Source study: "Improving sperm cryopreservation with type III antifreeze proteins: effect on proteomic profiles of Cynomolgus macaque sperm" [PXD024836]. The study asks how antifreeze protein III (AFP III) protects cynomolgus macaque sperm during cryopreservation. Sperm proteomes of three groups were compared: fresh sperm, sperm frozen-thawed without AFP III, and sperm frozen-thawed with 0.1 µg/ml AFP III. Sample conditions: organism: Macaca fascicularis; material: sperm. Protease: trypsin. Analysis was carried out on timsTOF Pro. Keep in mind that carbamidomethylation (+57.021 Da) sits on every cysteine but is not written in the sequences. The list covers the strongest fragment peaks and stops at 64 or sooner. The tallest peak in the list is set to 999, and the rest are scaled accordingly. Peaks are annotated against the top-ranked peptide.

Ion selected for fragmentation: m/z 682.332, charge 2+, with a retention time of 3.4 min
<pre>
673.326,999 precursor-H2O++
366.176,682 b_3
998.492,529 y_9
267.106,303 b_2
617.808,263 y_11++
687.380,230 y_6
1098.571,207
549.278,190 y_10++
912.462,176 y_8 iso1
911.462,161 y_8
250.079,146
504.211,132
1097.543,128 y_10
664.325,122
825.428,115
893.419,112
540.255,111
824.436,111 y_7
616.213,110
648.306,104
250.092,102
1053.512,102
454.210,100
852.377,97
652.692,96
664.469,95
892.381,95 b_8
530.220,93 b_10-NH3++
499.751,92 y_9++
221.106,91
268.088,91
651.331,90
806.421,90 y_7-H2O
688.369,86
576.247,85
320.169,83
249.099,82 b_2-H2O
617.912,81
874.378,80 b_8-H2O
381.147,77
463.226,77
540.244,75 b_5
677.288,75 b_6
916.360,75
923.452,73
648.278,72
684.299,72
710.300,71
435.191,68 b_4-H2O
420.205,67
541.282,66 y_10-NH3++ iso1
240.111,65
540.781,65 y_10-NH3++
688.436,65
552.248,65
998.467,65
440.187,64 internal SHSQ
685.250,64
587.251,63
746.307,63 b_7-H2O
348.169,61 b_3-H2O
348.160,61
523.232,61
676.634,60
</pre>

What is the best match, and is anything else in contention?
EHVSSHSQSPIR [0.99]

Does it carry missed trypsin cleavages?
There are none.

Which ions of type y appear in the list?
y6, y7, y8, y9, y10 and y11.

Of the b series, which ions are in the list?
b2, b3, b5, b6 and b8.